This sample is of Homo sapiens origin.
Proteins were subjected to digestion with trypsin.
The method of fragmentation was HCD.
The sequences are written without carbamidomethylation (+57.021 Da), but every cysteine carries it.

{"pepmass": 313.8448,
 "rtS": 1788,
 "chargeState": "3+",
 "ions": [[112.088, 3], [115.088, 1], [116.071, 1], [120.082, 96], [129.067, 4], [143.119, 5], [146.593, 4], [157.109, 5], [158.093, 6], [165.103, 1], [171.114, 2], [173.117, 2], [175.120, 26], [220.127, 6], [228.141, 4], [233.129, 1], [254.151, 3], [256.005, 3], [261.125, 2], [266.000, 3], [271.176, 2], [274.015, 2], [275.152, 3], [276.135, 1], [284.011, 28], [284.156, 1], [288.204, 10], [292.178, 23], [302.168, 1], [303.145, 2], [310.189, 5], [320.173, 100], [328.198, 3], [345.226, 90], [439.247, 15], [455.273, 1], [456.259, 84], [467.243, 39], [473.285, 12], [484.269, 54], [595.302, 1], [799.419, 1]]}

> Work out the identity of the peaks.
immonium R-NH3 (112.09) | immonium F (120.08) | int(GI-CO) (143.12) | y1-H2O (157.11) | y1-NH3 (158.09) | int(GI) (171.11) | y3++ (173.12) | y1 (175.12) | y2-NH3 (271.18) | int(FQ) (276.14) | y2 (288.20) | a2 (292.18) | y5-NH3++ (302.17) | b2-NH3 (303.15) | b2 (320.17) | y3-NH3 (328.20) | y3 (345.23) | a3 (439.25) | y4-H2O (455.27) | y4-NH3 (456.26) | b3 (467.24) | y4 (473.29) | b4 (595.30)

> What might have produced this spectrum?
1. RYFQGIR (confident, 99%)

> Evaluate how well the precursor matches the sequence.
That is an error of +4.2 ppm, since the calculated m/z is 313.8435.

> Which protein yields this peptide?
Interferon omega-1 (IFNW1, P05000), residues 145 to 151.